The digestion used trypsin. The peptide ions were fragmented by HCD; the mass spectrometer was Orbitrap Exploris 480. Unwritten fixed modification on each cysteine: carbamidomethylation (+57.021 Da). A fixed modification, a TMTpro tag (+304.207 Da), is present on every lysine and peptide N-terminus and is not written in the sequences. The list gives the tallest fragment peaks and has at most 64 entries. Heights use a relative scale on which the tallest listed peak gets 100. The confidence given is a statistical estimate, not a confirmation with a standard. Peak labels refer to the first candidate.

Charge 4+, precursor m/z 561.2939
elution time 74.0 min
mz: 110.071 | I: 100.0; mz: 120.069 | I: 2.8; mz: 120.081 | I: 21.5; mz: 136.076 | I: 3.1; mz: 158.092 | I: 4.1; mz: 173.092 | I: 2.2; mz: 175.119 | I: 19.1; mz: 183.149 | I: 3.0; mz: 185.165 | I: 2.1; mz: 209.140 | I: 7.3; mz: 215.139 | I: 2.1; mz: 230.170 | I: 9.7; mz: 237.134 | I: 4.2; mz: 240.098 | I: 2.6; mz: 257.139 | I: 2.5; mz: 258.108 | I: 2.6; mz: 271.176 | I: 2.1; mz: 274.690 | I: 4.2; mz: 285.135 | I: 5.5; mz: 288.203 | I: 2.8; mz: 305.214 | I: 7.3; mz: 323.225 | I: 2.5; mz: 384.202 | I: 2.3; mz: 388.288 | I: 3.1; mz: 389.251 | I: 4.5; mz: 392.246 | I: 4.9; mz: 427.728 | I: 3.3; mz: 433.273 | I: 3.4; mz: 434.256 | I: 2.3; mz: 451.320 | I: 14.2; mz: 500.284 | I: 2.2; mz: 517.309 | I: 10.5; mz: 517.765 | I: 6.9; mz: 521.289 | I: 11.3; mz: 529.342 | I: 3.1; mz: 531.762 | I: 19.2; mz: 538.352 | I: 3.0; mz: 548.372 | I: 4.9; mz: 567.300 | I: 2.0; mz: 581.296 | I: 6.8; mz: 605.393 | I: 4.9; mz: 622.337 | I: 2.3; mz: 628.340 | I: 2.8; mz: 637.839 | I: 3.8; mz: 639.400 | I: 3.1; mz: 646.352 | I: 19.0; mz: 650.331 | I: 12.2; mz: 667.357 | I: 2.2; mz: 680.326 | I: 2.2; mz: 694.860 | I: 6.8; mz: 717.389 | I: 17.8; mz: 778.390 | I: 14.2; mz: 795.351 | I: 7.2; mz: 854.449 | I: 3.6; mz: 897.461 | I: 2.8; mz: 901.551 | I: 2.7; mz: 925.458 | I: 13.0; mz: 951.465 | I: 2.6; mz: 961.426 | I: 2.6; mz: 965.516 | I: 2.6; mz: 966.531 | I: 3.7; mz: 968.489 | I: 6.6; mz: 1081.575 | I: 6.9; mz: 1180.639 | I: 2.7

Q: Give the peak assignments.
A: 175.119 -> y1 +R | 288.203 -> y2 +L | 389.251 -> y3 +T | 517.309 -> y4 +Q | 646.352 -> y5 +E | 717.389 -> y6 +A | 854.449 -> y7 +H | 427.728 -> y7^2 | 968.489 -> y8 +N | 1081.575 -> y9 +I | 1180.639 -> y10 +V | 392.246 -> b1 +S | 521.289 -> b2 +E | 650.331 -> b3 +E | 778.390 -> b4 +Q | 925.458 -> b5 +F | 531.762 -> b6^2 +H | 581.296 -> b7^2 +V | 637.839 -> b8^2 +I | 694.860 -> b9^2 +N | 158.092 -> y1-NH3 | 271.176 -> y2-NH3 | 500.284 -> y4-NH3 | 628.340 -> y5-H2O | 951.465 -> y8-NH3 | 622.337 -> a3 | 897.461 -> a5 | 209.140 -> HV-CO internal | 215.139 -> TL internal | 237.134 -> HV internal | 240.098 -> EQ-H2O internal | 257.139 -> FH-CO internal | 258.108 -> EQ internal | 285.135 -> FH internal | 384.202 -> FHV internal | 110.071 -> Imm-H | 120.081 -> Imm-F | 305.214 -> intact tag

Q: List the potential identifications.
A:
* SEEQFHVINHAEQTLR, firm, 99%

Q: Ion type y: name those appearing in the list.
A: y1, y2, y3, y4, y5, y6, y7, y8, y9 and y10.